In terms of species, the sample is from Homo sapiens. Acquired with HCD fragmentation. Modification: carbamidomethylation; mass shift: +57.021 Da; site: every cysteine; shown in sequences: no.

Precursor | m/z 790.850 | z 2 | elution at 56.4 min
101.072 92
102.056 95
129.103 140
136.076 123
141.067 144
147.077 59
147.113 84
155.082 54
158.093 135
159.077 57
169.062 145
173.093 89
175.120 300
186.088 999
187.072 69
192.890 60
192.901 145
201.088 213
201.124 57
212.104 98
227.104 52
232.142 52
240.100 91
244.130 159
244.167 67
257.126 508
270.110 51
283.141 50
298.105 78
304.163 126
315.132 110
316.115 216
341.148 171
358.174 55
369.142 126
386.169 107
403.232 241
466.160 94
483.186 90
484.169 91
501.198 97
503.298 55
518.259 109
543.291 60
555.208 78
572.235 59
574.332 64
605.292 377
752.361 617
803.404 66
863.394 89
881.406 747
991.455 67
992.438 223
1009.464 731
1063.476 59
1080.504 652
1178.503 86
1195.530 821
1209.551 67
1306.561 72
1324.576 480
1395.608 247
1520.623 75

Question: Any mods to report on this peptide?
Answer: None.

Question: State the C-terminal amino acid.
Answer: Arginine, i.e. R.

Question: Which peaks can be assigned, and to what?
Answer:
mz,ion
175.120,y(1) +R
304.163,y(2) +E
403.232,y(3) +V
518.259,y(4) +D
605.292,y(5) +S
752.361,y(6) +F
881.406,y(7) +E
1009.464,y(8) +Q
1080.504,y(9) +A
1195.530,y(10) +D
1324.576,y(11) +E
1395.608,y(12) +A
186.088,b(2) +AN
257.126,b(3) +A
386.169,b(4) +E
501.198,b(5) +D
572.235,b(6) +A
863.394,y(7)-H2O
991.455,y(8)-H2O
992.438,y(8)-NH3
1063.476,y(9)-NH3
1178.503,y(10)-NH3
1306.561,y(11)-H2O
169.062,b(2)-NH3
240.100,b(3)-NH3
369.142,b(4)-NH3
483.186,b(5)-H2O
484.169,b(5)-NH3
555.208,b(6)-NH3
158.093,a(2)
358.174,a(4)
159.077,DA-CO internal
173.093,AE-CO internal
187.072,DA internal
201.088,AE internal
298.105,AED-H2O internal
315.132,NAE internal
316.115,AED internal
101.072,imm Q
102.056,imm E

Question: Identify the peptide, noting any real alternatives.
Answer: ANAEDAQEFSDVER - 0.99